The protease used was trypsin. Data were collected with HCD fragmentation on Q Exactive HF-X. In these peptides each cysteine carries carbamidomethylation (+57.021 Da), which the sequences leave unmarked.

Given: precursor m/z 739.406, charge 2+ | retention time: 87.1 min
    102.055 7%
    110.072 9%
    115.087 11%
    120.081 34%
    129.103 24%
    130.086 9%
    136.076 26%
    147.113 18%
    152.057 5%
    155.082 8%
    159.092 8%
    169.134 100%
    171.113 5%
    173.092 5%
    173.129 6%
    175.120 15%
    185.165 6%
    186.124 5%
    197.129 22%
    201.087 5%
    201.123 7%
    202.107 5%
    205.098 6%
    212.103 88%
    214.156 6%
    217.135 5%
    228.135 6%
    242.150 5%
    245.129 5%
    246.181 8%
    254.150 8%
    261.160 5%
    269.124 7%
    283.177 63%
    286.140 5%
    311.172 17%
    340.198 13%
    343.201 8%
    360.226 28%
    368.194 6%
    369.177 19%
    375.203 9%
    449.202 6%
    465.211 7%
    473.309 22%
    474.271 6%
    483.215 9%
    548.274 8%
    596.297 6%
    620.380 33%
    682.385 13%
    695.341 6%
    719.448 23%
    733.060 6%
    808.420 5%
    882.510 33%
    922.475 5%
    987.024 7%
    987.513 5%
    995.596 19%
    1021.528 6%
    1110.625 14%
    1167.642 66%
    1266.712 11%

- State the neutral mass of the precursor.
  It is 1476.797 Da, since (m/z − 1.00728) × 2 gives that value.

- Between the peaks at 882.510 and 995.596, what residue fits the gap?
  A gap of 113.086 fits leucine or isoleucine (L/I), residue mass 113.084.

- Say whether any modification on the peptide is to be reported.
  No, there is none to report.

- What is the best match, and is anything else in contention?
  #1 GGPVGDLYVFLNVK 0.99

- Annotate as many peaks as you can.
  y1 +K at 147.113; y2 +V at 246.181; y3 +N at 360.226; y4 +L at 473.309; y5 +F at 620.380; y6 +V at 719.448; y7 +Y at 882.510; y8 +L at 995.596; y9 +D at 1110.625; y10 +G at 1167.642; y11 +V at 1266.712; y12²⁺ +P at 682.385; b3 +GGP at 212.103; b4 +V at 311.172; b5 +G at 368.194; b6 +D at 483.215; y1-H2O at 129.103; y1-NH3 at 130.086; y3-NH3 at 343.201; b6-H2O at 465.211; a4 at 283.177; a5 at 340.198; internal-GP at 155.082; internal-PV-CO at 169.134; internal-PV at 197.129; internal-LN at 228.135; internal-GPV at 254.150; internal-FL at 261.160; internal-GDL at 286.140; internal-PVGD at 369.177; internal-FLN at 375.203; internal-GDLY at 449.202; internal-VFLN at 474.271; F immonium at 120.081; Y immonium at 136.076

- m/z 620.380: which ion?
  The peak at m/z 620.380 comes from y5, that is, the last 5 residues (FLNVK), charge 1+.

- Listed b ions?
  b3, b4, b5 and b6.